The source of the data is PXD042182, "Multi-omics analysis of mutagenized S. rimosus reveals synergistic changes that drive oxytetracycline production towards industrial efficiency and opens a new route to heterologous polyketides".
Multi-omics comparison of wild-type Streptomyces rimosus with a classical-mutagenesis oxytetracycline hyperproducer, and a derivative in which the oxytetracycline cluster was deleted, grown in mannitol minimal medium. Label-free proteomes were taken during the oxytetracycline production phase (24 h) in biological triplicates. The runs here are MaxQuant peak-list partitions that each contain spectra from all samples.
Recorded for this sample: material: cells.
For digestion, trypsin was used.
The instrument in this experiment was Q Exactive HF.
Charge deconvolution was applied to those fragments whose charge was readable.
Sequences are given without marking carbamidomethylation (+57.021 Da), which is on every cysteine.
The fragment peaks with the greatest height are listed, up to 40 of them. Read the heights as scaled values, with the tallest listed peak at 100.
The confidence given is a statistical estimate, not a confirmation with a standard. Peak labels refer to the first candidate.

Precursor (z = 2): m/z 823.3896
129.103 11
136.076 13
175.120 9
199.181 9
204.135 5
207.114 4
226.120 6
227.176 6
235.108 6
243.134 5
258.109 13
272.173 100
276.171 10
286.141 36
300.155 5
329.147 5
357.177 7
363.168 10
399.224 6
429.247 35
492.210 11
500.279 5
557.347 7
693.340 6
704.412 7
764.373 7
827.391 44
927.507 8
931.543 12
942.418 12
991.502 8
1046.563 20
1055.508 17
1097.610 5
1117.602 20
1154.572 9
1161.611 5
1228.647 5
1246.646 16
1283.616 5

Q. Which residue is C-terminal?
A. Residue: arginine (R).

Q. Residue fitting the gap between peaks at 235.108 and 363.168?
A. Measured gap 128.060 versus residue mass 128.059: a match to glutamine (Q).

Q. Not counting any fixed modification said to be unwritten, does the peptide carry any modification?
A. No modifications to list.

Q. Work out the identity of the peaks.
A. 136.076 immonium Y, 175.120 y1, 207.114 a2, 235.108 b2, 258.109 QE internal, 272.173 y2, 329.147 AQE internal, 357.177 QEV internal, 363.168 b3, 492.210 b4, 500.279 y4, 827.391 y7, 942.418 y8, 1055.508 y9, 1154.572 y10, 1283.616 y11

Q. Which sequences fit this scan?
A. {"YAQEVLDPDDIDPR": 0.99}

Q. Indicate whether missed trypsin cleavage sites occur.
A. Zero.

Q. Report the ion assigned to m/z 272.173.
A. The peak at m/z 272.173 is assigned to y2, which represents the last 2 residues (PR), charge 1+.